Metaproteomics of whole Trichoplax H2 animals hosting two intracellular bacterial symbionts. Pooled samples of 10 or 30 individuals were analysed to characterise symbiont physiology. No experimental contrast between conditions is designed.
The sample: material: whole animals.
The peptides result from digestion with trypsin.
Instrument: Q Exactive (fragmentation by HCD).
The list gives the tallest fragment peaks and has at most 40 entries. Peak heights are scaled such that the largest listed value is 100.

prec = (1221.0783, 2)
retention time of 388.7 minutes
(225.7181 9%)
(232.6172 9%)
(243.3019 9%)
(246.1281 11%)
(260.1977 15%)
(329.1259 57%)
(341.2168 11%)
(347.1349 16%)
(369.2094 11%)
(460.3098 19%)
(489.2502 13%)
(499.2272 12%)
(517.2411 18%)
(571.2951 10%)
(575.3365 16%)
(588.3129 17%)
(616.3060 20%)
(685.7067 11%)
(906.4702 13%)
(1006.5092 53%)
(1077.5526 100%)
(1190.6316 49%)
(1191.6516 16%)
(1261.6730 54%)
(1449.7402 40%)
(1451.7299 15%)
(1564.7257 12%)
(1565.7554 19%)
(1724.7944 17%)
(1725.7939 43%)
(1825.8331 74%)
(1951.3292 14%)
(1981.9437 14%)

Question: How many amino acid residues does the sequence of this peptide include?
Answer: The peptide is 23 residues long.

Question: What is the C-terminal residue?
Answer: K, that is, lysine.

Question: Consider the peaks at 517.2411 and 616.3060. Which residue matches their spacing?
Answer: Gap 99.0649: valine (V), residue mass 99.0684.

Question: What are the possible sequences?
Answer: VSC[Carbamidomethyl]LGVTC[Carbamidomethyl]DGMAIATGSWDSLLK
Confidence in the match: firm, 99%

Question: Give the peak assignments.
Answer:
260.1977	y2
329.1259	b3-H2O
347.1349	b3
460.3098	y4
499.2272	b5-H2O
517.2411	b5
575.3365	y5
588.3129	a6
616.3060	b6
1006.5092	y9
1077.5526	y10
1190.6316	y11
1261.6730	y12
1449.7402	y14
1724.7944	y16
1825.8331	y17
1981.9437	y19